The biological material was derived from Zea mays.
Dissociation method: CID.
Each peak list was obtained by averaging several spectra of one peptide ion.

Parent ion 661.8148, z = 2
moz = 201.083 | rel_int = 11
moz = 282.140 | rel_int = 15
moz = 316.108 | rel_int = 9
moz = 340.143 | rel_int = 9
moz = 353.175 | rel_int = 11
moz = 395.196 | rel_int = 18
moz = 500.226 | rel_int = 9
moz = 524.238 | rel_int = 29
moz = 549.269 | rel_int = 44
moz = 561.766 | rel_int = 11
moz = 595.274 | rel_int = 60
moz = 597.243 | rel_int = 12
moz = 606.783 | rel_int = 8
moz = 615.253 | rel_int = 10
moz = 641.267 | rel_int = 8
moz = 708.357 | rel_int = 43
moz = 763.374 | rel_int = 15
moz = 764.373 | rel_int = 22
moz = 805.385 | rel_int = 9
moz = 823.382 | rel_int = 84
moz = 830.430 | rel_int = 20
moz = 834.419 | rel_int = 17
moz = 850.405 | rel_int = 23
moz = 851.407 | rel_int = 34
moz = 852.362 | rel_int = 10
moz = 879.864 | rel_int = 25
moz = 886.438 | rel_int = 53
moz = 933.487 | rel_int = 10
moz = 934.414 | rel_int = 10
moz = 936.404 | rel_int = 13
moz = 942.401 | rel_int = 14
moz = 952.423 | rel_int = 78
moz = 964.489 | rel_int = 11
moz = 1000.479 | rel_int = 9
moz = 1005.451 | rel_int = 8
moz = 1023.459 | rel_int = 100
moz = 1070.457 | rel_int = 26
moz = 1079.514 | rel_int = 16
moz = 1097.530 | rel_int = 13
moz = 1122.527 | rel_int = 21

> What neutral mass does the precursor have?
Applying (m/z − 1.00728) × 2 yields 1321.615 Da.

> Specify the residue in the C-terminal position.
It is arginine (R).

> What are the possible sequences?
EAVAEDLAEGYR 99%

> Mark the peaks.
- 201.083: b2
- 282.140: b3-H2O
- 316.108: int. AED
- 353.175: b4-H2O
- 395.196: y3
- 500.226: b5
- 524.238: y4
- 561.766: y10++
- 595.274: y5
- 597.243: b6-H2O
- 615.253: b6
- 708.357: y6
- 823.382: y7
- 934.414: y8-H2O
- 952.423: y8
- 1005.451: y9-H2O
- 1023.459: y9
- 1122.527: y10